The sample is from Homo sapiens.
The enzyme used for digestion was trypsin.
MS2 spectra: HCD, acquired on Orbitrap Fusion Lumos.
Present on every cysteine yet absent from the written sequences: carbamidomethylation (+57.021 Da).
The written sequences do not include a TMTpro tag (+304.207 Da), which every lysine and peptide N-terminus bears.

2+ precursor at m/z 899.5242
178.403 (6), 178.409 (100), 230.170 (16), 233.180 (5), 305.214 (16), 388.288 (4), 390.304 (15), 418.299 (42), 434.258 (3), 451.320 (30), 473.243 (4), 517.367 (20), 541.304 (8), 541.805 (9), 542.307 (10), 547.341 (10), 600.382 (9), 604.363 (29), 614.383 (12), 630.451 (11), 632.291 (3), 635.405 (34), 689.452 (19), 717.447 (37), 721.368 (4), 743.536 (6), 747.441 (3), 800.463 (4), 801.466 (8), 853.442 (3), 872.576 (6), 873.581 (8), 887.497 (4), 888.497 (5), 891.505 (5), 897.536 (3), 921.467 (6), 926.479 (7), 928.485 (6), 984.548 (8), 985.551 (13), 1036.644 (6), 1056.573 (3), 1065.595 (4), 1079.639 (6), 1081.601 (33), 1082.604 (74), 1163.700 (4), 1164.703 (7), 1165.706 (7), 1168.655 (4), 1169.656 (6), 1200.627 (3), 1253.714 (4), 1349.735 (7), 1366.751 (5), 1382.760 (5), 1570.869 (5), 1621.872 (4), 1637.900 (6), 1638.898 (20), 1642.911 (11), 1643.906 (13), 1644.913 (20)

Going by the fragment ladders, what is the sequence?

The precursor ion at m/z 899.5242 carries charge 2+, so its neutral mass is 1797.034 Da.

y ions in order from the C-terminus, measured from water plus a proton (19.018):
y1 451.320: +432.302 = K(+304.21)
y2 614.383: +163.063 = Y
y3 800.463: +186.080 = W
y4 887.497: +87.034 = S
y5 984.548: +97.051 = P
y6 1081.601: +97.053 = P
Subtract the last y ion from the whole peptide (MH+): 716.44 = unidentified residues

b ions in order from the N-terminus, measured from a proton (1.007):
b1 418.299: +417.292 = L/I with the terminal +304.21
b2 547.341: +129.042 = E
b3 604.363: +57.022 = G
b4 717.447: +113.084 = L/I

The matched sequence, LEGLPPSWYK, has a theoretical mass of 1797.032 Da. These steps cannot tell L from I.

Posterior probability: 99%
Fragment assignments:
* 451.320 = y1
* 614.383 = y2
* 800.463 = y3
* 887.497 = y4
* 984.548 = y5
* 1081.601 = y6
* 541.304 = y6++
* 418.299 = b1
* 547.341 = b2
* 604.363 = b3
* 717.447 = b4
* 390.304 = a1
* 689.452 = a4
* 305.214 = cleaved tag
* 541.805 = y6++ isotope
* 542.307 = y6++ 2nd isotope
Further peaks fit a co-eluting peptide: IVILEYQPSK [z=2] - b2 517.367, b3 630.451, y3 635.405, b4 743.536, b5 872.576, b7 1163.700, y7 1168.655